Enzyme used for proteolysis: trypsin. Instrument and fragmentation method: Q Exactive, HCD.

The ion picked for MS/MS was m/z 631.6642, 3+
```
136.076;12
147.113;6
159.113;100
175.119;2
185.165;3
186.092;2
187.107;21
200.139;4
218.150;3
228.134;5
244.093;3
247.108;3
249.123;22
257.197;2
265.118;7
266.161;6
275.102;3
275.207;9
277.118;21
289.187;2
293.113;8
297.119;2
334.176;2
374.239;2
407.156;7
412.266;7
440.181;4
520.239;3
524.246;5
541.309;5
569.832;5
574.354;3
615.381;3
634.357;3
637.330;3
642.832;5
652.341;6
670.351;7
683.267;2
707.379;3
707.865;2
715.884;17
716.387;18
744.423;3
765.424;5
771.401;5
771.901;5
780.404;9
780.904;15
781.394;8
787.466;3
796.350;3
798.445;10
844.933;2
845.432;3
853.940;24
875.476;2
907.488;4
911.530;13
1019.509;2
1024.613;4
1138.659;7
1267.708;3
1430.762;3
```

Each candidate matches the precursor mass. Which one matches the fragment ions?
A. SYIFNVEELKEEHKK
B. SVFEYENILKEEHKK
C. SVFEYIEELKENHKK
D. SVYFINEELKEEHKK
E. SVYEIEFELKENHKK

Choice B, SVFEYENILKEEHKK.

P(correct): 99%
Annotated peaks: 136.076 (imm. Y), 147.113 (y1), 159.113 (a2), 187.107 (b2), 200.139 (int NI-CO), 228.134 (int NI), 244.093 (int EN), 249.123 (int FE-CO), 257.197 (y2-H2O), 265.118 (int EY-CO), 266.161 (int HK), 275.102 (int EY-H2O), 275.207 (y2), 277.118 (int FE), 293.113 (int EY), 334.176 (b3), 407.156 (int YEN), 412.266 (y3), 440.181 (int FEY), 520.239 (int YENI), 524.246 (int KEEH), 541.309 (y4), 569.832 (y9^2), 634.357 (y10^2), 652.341 (y5-H2O), 670.351 (y5), 715.884 (y11^2), 716.387 (y11^2 iso1), 771.401 (y12-H2O^2), 771.901 (y12-H2O^2 iso1), 780.404 (y12^2), 780.904 (y12^2 iso1), 798.445 (y6), 844.933 (y13-H2O^2), 845.432 (y13-NH3^2), 853.940 (y13^2), 911.530 (y7), 1024.613 (y8), 1138.659 (y9), 1267.708 (y10), 1430.762 (y11)